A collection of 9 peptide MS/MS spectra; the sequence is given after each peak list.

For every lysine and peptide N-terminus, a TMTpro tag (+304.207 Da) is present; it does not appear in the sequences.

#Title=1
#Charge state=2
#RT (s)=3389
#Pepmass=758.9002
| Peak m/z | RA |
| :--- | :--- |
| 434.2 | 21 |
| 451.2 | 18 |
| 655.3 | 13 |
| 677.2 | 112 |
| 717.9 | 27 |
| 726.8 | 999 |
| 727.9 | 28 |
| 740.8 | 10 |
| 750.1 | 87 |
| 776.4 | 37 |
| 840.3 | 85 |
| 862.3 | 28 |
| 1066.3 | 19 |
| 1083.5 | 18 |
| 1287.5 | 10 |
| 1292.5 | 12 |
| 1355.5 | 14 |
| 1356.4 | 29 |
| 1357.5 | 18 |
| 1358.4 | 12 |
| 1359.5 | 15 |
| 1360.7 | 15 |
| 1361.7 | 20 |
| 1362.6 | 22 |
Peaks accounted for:
- 451.2: y1+ +K
- 655.3: y3+ +GM[Oxidation]
- 840.3: y5+ +GQ
- 677.2: b3+ +EQD
- 862.3: b5+ +GQ
- 750.1: precursor-H2O++
Shortlist:
1. EQDGQGM[Oxidation]K - 0.98
Neutral mass: 1515.786 Da
Residues whose order the peaks leave open: E1-D3, G4-Q5, G6-M7

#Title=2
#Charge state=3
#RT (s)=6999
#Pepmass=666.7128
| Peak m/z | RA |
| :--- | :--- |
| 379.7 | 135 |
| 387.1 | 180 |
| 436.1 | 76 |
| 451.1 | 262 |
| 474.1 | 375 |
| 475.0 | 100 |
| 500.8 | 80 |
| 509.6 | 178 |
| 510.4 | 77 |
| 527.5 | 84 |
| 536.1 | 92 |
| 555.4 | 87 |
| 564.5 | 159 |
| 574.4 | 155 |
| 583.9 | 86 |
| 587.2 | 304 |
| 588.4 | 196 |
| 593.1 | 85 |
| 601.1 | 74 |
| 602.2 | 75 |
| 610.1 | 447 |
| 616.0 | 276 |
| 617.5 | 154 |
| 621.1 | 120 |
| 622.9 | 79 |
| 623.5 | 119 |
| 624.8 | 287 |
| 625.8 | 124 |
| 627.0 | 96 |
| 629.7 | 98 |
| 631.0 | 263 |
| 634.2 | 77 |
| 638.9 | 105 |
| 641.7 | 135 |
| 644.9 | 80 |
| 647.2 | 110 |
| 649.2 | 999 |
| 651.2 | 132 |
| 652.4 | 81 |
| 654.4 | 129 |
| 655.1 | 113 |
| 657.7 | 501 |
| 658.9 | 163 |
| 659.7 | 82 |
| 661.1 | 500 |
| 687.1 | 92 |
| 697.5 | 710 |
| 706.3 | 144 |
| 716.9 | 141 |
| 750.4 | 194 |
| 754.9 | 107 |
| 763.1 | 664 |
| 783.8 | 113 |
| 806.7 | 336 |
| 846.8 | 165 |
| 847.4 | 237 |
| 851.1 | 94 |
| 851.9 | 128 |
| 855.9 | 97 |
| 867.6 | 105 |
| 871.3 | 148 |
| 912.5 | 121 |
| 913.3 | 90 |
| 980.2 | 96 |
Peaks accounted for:
- 387.1: y3+ +VLR
- 474.1: y4+ +S
- 587.2: y5+ +L
- 750.4: y6+ +Y
- 871.3: b5+
- 436.1: b5++
- 574.4: b7++ +FE
- 624.8: b8++ +T
- 706.3: b9++ +Y
- 763.1: b10++ +L
- 806.7: b11++ +S
- 855.9: b12++ +V
- 912.5: b13++ +L
- 475.0: y4+ M+1
Shortlist:
1. NLEPLFETYLSVLR - 0.90
Neutral mass: 1997.117 Da
Residues whose order the peaks leave open: N1-L5, F6-E7

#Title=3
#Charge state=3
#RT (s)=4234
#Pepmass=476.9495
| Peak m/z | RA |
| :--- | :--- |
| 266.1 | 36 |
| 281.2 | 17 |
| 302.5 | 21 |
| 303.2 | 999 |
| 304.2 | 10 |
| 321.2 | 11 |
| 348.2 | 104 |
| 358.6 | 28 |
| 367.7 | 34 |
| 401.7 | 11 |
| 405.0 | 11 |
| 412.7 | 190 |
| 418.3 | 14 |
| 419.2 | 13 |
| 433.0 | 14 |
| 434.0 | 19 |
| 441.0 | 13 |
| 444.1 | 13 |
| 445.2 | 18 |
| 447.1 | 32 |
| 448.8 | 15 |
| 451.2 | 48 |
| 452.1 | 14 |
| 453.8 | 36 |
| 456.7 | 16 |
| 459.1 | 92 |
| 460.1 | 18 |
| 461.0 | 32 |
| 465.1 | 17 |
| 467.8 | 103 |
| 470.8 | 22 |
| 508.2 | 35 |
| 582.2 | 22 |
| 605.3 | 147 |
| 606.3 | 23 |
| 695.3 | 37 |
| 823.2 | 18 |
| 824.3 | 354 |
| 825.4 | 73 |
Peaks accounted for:
- 451.2: y1+ +K
- 508.2: y2+ +G
- 605.3: y3+ +P
- 303.2: y3++
- 367.7: y4++ +E
- 582.2: b2+ +NY
- 695.3: b3+ +L
- 348.2: b3++
- 824.3: b4+ +E
- 412.7: b4++
- 358.6: y4-H2O++
- 470.8: precursor-H2O+++
- 452.1: y1+ M+1
- 606.3: y3+ M+1
- 825.4: b4+ M+1
Shortlist:
1. NYLEPGK - 0.99
Neutral mass: 1427.827 Da
Residues whose order the peaks leave open: N1-Y2

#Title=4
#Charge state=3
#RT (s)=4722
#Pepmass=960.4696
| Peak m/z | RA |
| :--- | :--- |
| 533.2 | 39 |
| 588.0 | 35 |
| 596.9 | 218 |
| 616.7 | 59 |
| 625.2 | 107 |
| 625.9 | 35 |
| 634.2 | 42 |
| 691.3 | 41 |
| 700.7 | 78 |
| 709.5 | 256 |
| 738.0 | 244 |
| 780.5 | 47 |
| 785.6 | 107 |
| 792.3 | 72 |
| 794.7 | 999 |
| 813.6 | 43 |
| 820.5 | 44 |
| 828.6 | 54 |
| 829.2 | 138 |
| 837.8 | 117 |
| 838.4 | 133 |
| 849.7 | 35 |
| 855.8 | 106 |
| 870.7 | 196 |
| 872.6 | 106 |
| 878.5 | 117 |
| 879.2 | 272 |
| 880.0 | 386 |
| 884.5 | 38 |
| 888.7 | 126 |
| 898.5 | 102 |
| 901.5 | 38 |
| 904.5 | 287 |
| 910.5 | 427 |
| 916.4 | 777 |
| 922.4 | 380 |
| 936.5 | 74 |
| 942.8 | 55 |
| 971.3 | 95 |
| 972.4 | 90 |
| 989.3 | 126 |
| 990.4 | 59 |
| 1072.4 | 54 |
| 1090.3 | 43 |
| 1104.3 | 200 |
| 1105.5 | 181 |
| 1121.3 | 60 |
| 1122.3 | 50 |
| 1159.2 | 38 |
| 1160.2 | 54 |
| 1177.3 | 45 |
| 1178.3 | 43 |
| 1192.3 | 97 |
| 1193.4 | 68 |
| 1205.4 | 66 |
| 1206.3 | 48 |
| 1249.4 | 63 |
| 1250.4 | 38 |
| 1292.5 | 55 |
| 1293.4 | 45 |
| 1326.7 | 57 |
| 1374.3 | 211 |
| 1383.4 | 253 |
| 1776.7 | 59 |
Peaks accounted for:
- 1104.3: y11+
- 1205.4: y12+ +T
- 1292.5: y13+ +S
- 533.2: b3+ +GGN
- 634.2: b4+ +T
- 691.3: b5+ +G
- 792.3: b6+ +T
- 936.5: b8+ +SG
- 596.9: b11++ +GQA
- 1249.4: b12+ +G
- 709.5: b14++ +PA
- 738.0: b15++ +G
- 794.7: b16++ +L
- 838.4: b17++ +S
- 888.7: b18++ +T
- 785.6: b16-H2O++
- 829.2: b17-H2O++
- 879.2: b7+ or b18-H2O++
- 1206.3: y12+ M+1
- 1250.4: b12+ M+1
- 1293.4: y13+ M+1
Shortlist:
1. GGNTGTSGGQAGPAGLSTPSTSTSNNSLP - 0.90
Neutral mass: 2878.387 Da
Residues whose order the peaks leave open: G1-N3, S7-G8, G9-A11, P13-A14, P19-P29

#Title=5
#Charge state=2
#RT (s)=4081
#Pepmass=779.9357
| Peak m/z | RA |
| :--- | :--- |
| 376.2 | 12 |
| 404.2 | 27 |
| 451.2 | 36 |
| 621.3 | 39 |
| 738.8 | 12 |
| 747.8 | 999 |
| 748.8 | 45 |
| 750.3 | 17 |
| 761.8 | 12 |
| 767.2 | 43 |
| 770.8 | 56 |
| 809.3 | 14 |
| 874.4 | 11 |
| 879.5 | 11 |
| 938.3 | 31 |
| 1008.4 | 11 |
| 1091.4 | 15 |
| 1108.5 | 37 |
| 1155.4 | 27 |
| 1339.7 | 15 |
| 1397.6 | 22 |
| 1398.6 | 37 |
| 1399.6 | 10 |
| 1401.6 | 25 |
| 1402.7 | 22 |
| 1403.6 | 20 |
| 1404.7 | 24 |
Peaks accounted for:
- 451.2: y1+ +K
- 621.3: y3+ +GL
- 1155.4: y7+
- 404.2: b1+ +V
- 809.3: b4+ +M[Oxidation]EE
- 938.3: b5+ +E
- 1108.5: b7+ +GL
- 376.2: a1+
- 770.8: precursor-H2O++
Shortlist:
1. VM[Oxidation]EEEGLK - 0.90
Neutral mass: 1557.857 Da
Residues whose order the peaks leave open: M2-E4, G6-L7

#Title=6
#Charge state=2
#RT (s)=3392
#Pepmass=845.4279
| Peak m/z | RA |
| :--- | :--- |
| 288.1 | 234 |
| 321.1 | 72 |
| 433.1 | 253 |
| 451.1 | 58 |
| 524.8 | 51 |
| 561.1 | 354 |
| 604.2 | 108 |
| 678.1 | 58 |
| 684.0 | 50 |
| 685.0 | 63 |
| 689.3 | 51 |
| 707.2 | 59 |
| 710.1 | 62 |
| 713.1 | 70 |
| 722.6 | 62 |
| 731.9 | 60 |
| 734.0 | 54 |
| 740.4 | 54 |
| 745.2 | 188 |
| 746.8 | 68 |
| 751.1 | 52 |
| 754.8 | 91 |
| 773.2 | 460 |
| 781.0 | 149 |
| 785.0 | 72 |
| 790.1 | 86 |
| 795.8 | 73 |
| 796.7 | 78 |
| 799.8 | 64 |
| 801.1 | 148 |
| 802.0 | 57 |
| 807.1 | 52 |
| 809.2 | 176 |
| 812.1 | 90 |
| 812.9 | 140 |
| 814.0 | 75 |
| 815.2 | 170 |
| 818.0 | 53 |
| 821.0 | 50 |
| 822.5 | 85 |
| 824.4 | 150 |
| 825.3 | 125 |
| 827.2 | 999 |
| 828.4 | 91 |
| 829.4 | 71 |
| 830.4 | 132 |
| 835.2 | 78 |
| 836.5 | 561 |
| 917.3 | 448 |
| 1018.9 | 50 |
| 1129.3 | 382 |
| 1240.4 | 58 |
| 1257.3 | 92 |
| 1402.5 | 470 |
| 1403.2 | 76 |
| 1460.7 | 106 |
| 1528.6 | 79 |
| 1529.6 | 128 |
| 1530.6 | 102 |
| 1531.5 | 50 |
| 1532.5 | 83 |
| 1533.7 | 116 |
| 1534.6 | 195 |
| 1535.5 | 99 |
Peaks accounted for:
- 288.1: y2+ +LR
- 604.2: y6+
- 917.3: y9+ +ANQ
- 1129.3: y11+ +PD
- 433.1: b1+ +Q
- 561.1: b2+ +Q
- 773.2: b4+ +PD
- 1402.5: b11+
- 1240.4: y12-NH3+
- 827.2: b5-NH3+
- 745.2: a4+
- 836.5: precursor-H2O++
Shortlist:
1. QQPDANQGSGDLR - 0.95
Neutral mass: 1688.841 Da
Residues whose order the peaks leave open: P3-D4, A5-Q7, G8-D11, L12-R13

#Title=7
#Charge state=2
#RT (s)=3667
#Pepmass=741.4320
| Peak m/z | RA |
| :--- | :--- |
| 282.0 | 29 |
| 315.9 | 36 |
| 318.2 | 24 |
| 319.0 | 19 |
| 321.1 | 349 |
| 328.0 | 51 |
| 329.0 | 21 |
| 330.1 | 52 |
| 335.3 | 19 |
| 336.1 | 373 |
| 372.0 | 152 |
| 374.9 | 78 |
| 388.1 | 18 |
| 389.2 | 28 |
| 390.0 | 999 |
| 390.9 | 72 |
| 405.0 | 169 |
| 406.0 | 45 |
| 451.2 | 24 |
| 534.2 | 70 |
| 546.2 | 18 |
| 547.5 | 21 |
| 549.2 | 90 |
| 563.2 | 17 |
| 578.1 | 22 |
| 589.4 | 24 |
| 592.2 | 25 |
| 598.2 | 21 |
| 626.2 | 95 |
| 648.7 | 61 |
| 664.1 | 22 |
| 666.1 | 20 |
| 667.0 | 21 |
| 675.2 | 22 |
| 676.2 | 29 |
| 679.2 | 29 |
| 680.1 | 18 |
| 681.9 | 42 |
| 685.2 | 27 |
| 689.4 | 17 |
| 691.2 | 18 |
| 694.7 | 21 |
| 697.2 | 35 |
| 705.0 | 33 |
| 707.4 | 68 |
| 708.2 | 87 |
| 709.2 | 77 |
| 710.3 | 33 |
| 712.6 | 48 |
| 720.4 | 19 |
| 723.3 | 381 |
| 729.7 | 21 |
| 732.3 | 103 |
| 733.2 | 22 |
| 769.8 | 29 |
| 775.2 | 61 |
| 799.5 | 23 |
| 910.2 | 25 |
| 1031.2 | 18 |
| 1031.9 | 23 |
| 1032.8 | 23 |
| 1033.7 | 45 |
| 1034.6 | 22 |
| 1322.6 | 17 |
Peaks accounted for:
- 451.2: y1+ +K
- 707.4: y3+ +QQ
- 547.5: b3+ +NGA
- 775.2: b5+ +LD
- 732.3: precursor-H2O++
Shortlist:
1. NGALDQQK - 0.85
Neutral mass: 1480.849 Da
Residues whose order the peaks leave open: N1-A3, L4-D5

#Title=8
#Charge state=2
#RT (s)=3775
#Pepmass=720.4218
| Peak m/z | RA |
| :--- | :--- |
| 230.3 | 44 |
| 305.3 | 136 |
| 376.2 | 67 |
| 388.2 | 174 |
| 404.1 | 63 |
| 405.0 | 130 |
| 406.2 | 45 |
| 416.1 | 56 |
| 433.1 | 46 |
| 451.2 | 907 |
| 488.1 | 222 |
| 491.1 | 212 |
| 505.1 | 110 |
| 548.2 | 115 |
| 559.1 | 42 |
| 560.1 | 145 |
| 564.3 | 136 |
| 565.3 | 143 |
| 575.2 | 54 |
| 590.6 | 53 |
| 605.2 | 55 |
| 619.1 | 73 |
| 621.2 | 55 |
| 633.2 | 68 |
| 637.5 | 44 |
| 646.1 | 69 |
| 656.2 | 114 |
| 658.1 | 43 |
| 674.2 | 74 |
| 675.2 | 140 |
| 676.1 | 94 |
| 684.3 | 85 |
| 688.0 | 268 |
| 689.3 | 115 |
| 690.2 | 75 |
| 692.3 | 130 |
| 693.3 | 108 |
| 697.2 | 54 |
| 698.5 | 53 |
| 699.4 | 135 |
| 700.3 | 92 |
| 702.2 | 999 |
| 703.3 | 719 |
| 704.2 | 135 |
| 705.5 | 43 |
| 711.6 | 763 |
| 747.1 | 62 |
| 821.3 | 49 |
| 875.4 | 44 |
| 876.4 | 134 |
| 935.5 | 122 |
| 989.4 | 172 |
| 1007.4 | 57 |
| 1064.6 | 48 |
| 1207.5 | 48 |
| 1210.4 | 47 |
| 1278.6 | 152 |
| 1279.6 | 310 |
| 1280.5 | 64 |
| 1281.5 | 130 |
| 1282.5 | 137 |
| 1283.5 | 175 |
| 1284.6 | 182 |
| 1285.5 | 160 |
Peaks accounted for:
- 451.2: y1+ +K
- 564.3: y2+ +L
- 821.3: y4+ +QE
- 935.5: y5+ +N
- 1064.6: y6+ +E
- 376.2: b1+ +A
- 505.1: b2+ +E
- 619.1: b3+ +N
- 747.1: b4+ +Q
- 876.4: b5+ +E
- 989.4: b6+ +L
- 433.1: y1-H2O+
- 711.6: precursor-H2O++
Shortlist:
1. AENQELK - 0.99
Neutral mass: 1438.829 Da
Residues whose order the peaks leave open: none

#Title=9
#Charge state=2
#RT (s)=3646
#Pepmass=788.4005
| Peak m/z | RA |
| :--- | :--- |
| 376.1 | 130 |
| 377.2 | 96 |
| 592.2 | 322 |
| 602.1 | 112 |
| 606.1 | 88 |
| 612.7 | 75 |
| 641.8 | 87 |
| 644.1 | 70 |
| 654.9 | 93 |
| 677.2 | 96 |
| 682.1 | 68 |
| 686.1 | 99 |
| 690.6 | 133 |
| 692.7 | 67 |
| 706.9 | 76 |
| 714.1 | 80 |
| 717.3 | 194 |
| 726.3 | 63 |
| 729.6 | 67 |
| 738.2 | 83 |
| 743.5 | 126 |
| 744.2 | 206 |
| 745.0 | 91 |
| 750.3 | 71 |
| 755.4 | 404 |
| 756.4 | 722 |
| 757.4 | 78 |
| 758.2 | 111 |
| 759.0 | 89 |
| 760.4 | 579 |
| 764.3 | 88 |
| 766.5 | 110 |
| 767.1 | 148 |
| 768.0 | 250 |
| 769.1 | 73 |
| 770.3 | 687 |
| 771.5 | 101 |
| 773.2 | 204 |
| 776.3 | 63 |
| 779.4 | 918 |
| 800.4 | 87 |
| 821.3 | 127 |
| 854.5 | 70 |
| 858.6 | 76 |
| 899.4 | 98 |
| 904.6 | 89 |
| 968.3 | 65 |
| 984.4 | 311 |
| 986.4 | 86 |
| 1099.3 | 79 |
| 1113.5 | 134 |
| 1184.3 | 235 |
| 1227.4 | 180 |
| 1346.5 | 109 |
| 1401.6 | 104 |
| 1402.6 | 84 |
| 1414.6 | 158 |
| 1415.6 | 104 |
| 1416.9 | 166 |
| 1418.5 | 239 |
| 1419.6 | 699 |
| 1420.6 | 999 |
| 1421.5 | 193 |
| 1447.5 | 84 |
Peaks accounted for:
- 677.2: y6+
- 764.3: y7+ +S
- 821.3: y8+ +G
- 984.4: y9+ +Y
- 1113.5: y10+ +E
- 1184.3: y11+ +A
- 592.2: b3+ +SAE
- 755.4: b4+ +Y
- 899.4: b6+ +GS
- 986.4: b7+ +S
- 1099.3: b8+ +L
- 1227.4: b9+ +Q
- 1401.6: b11+ +SS
- 968.3: b7-H2O+
- 779.4: precursor-H2O++
- 1402.6: b11+ M+1
Shortlist:
1. SAEYGSSLQSSR - 0.99
Neutral mass: 1574.786 Da
Residues whose order the peaks leave open: none

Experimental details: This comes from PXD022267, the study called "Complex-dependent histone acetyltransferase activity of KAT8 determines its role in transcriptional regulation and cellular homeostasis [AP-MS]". Source organism: Homo sapiens. Experimental condition: strain: THP-1; material: cells, anti-FLAG immunoprecipitate; treatment: anti-FLAG pull-down; mixed bait: parental, FLAG-KANSL2, FLAG-KANSL3, FLAG-KAT8. Protein digestion was performed with trypsin. Instrument: Orbitrap Fusion Lumos (fragmentation by CID). Low-resolution MS/MS; allow 0.5 m/z on fragment masses.